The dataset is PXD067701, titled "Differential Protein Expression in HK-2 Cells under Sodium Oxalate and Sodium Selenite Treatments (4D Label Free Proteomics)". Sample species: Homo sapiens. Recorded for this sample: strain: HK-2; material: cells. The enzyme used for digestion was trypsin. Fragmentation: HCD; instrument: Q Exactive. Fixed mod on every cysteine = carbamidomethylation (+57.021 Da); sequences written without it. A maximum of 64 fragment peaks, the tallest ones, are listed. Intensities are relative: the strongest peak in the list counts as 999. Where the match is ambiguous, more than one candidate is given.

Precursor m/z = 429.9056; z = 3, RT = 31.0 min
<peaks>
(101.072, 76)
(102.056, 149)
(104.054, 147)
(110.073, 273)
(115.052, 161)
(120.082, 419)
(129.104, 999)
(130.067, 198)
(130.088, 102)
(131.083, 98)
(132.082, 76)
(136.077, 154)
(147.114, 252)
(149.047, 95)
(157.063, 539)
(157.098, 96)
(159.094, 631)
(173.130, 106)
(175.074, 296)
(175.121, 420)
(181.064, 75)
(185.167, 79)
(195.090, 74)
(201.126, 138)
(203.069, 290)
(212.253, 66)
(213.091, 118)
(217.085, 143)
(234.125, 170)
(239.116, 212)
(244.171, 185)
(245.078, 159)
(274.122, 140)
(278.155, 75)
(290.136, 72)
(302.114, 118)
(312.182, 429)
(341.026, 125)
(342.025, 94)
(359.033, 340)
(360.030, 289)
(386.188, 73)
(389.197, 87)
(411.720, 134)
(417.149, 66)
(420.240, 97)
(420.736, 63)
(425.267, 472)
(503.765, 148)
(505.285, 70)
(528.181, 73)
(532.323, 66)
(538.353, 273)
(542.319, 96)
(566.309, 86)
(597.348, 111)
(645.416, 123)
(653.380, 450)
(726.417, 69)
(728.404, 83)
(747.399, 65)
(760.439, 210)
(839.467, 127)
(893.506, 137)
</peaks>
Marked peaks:
m/z 147.114: y1 +K
m/z 278.155: y2 +M
m/z 505.285: y4 +VQ
m/z 893.506: y7 +FQL
m/z 566.309: y9^2 +TH
m/z 157.098: b2 +GV
m/z 130.088: y1-NH3
m/z 129.104: a2
m/z 386.188: internal THF
m/z 101.072: imm Q
m/z 104.054: imm M
m/z 110.073: imm H
m/z 120.082: imm F
Ranked matches:
  GVTHFQLVQMK (about even, 60%)
Neutral mass: 1286.695 Da